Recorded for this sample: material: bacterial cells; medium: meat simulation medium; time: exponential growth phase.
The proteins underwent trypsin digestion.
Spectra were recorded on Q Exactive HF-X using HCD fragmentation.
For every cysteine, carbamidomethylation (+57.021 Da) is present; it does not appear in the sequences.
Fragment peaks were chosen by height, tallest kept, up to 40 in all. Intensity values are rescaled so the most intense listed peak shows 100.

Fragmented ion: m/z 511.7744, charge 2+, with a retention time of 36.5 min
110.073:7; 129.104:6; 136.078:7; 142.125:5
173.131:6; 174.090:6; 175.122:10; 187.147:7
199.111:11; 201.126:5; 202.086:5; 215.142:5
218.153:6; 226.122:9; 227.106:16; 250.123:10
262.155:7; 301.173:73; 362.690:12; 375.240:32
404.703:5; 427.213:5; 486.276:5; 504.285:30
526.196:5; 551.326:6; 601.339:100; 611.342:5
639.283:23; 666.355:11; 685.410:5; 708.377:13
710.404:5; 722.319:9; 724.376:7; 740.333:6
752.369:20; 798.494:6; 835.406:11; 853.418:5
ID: NSLGTAFNAK
Estimated confidence: very likely, 90%
Elemental formula: C44H71N13O15 | Theoretical neutral mass: 1021.5193 Da | Precursor mass error: +14.6 ppm | Neutral mass: 1021.534 Da | Order taken from the database: N1-S2, G4-N8, A9-K10
Interpreted peaks: {"a2": 174.090, "y2-NH3": 201.126, "b2": 202.086, "y2": 218.153, "y7": 708.377}